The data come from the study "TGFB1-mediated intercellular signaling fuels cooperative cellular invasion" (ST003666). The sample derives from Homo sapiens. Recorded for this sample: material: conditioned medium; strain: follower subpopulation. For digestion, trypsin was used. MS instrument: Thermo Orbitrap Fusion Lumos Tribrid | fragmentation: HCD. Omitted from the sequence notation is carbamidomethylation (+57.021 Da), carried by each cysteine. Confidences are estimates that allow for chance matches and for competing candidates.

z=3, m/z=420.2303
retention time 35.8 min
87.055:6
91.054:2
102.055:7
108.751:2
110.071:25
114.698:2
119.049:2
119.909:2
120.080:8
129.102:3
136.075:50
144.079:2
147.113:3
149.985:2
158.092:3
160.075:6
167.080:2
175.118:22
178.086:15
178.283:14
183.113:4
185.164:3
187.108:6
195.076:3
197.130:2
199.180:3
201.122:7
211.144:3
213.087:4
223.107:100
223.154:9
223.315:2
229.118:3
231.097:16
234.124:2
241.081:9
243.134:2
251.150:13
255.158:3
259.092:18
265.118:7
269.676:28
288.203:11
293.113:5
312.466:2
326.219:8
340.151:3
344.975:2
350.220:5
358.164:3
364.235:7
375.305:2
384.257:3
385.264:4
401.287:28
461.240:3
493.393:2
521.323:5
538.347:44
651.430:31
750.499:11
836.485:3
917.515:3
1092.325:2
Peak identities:
m/z 175.118: y1 +R
m/z 288.203: y2 +L
m/z 401.287: y3 +L
m/z 538.347: y4 +H
m/z 269.676: y4^2+
m/z 651.430: y5 +L
m/z 326.219: y5^2+
m/z 750.499: y6 +V
m/z 158.092: y1-NH3
m/z 384.257: y3-NH3
m/z 521.323: y4-NH3
m/z 223.107: a2
m/z 201.122: internal EV-CO
m/z 223.154: internal LH-CO
m/z 229.118: internal EV
m/z 231.097: internal EE-CO
m/z 241.081: internal EE-H2O
m/z 251.150: internal LH
m/z 259.092: internal EE
m/z 265.118: internal YE-CO
m/z 293.113: internal YE
m/z 340.151: internal EEV-H2O
m/z 350.220: internal VLH
m/z 358.164: internal EEV
m/z 364.235: internal LHL
m/z 102.055: imm. E
m/z 110.071: imm. H
m/z 136.075: imm. Y
Peptide call: SYEEVLHLLR (99%)
Mods: none | Molecular formula: C57H91N15O17 | Precursor error: -2.1 ppm | Bonds covered: 6 of 9 | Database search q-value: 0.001 | Protein: Calsyntenin-1 (CLSTN1, O94985) | Protein's organism: Homo sapiens | Neutral mass: 1257.669 Da | Termini: one end was not made by the enzyme | Stretches of unproven order: S1-E4